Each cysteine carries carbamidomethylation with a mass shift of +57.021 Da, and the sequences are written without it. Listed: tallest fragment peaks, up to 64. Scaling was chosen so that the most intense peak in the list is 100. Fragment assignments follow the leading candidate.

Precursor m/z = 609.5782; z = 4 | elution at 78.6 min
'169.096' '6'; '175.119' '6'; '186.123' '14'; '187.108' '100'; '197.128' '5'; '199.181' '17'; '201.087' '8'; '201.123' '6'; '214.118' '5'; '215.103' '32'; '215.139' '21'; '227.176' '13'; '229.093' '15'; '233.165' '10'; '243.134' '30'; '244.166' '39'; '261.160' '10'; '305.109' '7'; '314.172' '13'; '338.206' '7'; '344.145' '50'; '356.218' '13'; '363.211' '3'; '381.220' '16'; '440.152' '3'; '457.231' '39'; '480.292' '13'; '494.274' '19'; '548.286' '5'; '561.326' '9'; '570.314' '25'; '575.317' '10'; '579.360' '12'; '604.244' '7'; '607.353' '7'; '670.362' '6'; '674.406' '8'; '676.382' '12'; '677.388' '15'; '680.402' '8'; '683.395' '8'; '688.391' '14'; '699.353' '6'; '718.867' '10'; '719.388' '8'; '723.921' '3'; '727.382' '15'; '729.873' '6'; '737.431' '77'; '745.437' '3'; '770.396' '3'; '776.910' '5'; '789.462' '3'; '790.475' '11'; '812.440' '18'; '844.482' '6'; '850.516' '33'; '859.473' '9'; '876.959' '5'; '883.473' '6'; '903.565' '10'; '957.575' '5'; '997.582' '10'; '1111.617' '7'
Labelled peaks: y2 (244.166), y3 (381.220), y4 (480.292), y5 (579.360), y6 (680.402), y7 (737.431), y8 (850.516), y9 (997.582), y10 (1111.617), y12²⁺ (670.362), y13²⁺ (727.382), y14²⁺ (776.910), y16²⁺ (876.959), b2 (215.103), b3 (344.145), b4 (457.231), b5 (570.314), b6 (683.395), b7 (812.440), b8 (883.473), y3-H2O (363.211), y13-NH3²⁺ (718.867), a2 (187.108), int(VN-CO) (186.123), int(II-CO) (199.181), int(EA) (201.087), int(TV) (201.123), int(VN) (214.118), int(EI-CO) (215.139), int(II) (227.176), int(NN) (229.093), int(FI-CO) (233.165), int(EI) (243.134), int(FI) (261.160), int(LEA) (314.172), int(EII-H2O) (338.206), int(EII) (356.218)
Suggested sequence: DVEIILEAVNNNNFIGTVVHPK (confident)
Monoisotopic mass: 2434.2856 Da | Precursor error: -0.8 ppm | Intensity explained: 78% | Protein match: Staphylococcal nuclease domain-containing protein 1 (PSYICH_LOCUS7864, A0A9P0CYG5) | Residues: 252-273 | Protein's organism: Psylliodes chrysocephalus | Order taken from the database: D1-V2, P21-K22

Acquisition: Species: Psylliodes chrysocephalus. Recorded for this sample: material: whole body, adult females (pool of 4). Digestion enzyme: trypsin. Setup: Q Exactive, HCD.